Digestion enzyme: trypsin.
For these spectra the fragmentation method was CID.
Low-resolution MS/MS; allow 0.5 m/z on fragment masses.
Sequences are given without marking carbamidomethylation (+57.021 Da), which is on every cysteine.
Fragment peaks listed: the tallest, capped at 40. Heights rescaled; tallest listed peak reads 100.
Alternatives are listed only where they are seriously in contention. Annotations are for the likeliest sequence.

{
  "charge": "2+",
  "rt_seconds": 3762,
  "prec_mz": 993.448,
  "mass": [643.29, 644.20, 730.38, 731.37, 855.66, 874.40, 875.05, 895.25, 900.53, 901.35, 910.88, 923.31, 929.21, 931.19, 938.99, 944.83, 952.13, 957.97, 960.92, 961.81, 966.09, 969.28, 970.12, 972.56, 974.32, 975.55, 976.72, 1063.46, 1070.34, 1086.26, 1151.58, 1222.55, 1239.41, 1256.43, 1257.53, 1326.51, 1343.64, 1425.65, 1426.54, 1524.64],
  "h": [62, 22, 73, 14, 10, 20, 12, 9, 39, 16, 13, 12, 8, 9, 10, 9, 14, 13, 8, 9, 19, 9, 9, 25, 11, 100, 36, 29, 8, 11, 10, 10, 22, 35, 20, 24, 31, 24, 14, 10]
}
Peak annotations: y5 = 643.29 | y6 +S = 730.38 | y8 +GL = 900.53 | y9 +Y = 1063.46 | y12 +DCS = 1425.65 | y13 +V = 1524.64 | y15(2+) +AN = 855.66 | y16(2+) +F = 929.21 | b8 = 923.31 | b9 +Y = 1086.26 | b11 +GL = 1256.43 | b12 +S = 1343.64 | b11-NH3 = 1239.41 | b12-NH3 = 1326.51 | y5 13C = 644.20 | y6 13C = 731.37 | y8 13C = 901.35 | b11 13C = 1257.53 | y12 13C = 1426.54
Candidate peptides:
  EFANVDCSYGLSPEELR: 99%
Modifications: only the fixed ones
Formula: C85H128N22O31S
Theoretical neutral mass: 1984.8837 Da
Share of listed intensity explained: 57%
Residues the ladder does not order: A3-N4, D6-S8, G10-L11, P13-R17